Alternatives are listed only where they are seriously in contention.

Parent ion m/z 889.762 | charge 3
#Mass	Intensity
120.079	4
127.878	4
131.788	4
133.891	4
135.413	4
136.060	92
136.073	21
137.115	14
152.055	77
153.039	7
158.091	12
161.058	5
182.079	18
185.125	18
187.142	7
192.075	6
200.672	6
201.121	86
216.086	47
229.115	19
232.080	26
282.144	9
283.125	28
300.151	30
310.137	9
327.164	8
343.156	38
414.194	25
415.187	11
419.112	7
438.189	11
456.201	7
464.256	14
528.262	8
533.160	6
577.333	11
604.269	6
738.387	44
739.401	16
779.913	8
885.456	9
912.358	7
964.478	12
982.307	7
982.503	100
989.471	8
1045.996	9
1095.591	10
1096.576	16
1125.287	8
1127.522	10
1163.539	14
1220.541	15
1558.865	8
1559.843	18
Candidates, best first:
  DINAYNC[Carbamidomethyl]EEPTEK[Label:13C(6)15N(2)]LPFPIIDDR[Label:13C(6)15N(4)], probability 99%
PTMs: carbamidomethylation on C7, a heavy SILAC label on K13 and a heavy SILAC label on R22; Chemical formula: C104[13C]12H177N23[15N]6O40S; Calculated monoisotopic mass: 2666.2653 Da; Matched intensity: 52%; Protein: Peroxiredoxin-6 (PRDX6, P30041); Taxon: Homo sapiens; Precursor neutral mass: 2666.264 Da; Order taken from the database: D1-I2, N6-E9, P10-K13, P17-I18, I19-D20
Peak identities: {"imm(F)": 120.08, "imm(Y)": 136.07, "y1": 185.13, "a2": 201.12, "b2": 229.12, "y2-H2O": 282.14, "y2-NH3": 283.13, "y2": 300.15, "b3": 343.16, "b4": 414.19, "internal-C[Carbamidomethyl]EE": 419.11, "internal-PTEK[Label:13C(6)15N(2)]": 464.26, "y4": 528.26, "internal-NC[Carbamidomethyl]EE": 533.16, "internal-PTEK[Label:13C(6)15N(2)]L": 577.33, "y6": 738.39, "y6 iso1": 739.40, "y13^2": 779.91, "y7": 885.46, "y8": 982.50, "y17^2": 1046.00, "y9": 1095.59, "y18^2": 1127.52, "y13": 1558.87}

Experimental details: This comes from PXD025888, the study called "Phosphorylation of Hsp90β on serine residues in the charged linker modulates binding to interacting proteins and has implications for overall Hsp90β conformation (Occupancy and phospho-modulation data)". Organism of origin: Homo sapiens. For these measurements the instrument was Orbitrap Fusion.